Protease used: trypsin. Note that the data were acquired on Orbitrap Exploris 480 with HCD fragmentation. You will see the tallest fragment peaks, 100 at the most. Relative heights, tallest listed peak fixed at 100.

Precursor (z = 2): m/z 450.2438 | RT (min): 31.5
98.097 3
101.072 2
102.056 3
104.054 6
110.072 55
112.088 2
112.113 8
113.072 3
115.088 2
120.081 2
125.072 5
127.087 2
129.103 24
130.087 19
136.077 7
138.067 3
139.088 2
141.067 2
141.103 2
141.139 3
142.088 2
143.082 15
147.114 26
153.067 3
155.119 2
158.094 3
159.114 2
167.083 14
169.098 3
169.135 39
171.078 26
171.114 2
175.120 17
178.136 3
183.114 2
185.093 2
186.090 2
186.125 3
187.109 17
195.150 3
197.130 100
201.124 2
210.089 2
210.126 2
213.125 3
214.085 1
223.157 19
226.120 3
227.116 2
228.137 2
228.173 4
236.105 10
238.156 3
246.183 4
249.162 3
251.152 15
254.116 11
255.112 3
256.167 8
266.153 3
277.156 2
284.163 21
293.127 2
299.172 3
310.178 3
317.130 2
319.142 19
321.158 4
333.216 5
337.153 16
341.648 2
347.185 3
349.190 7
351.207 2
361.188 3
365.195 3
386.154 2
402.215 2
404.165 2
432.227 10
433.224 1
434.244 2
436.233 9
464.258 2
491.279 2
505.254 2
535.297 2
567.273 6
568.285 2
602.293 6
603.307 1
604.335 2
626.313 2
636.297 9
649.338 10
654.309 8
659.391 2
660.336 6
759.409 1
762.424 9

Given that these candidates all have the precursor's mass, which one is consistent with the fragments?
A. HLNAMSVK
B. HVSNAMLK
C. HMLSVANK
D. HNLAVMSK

Final answer: A, HLNAMSVK.

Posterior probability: 99%
Marked peaks:
- 147.114: y1
- 246.183: y2
- 333.216: y3
- 464.258: y4
- 535.297: y5
- 649.338: y6
- 762.424: y7
- 251.152: b2
- 365.195: b3
- 436.233: b4
- 567.273: b5
- 654.309: b6
- 129.103: y1-H2O
- 130.087: y1-NH3
- 228.173: y2-H2O
- 347.185: b3-H2O
- 636.297: b6-H2O
- 319.142: b6-NH3++
- 223.157: a2
- 626.313: a6
- 299.172: int. LNA
- 317.130: int. NAM
- 404.165: int. NAMS
- 104.054: imm M
- 110.072: imm H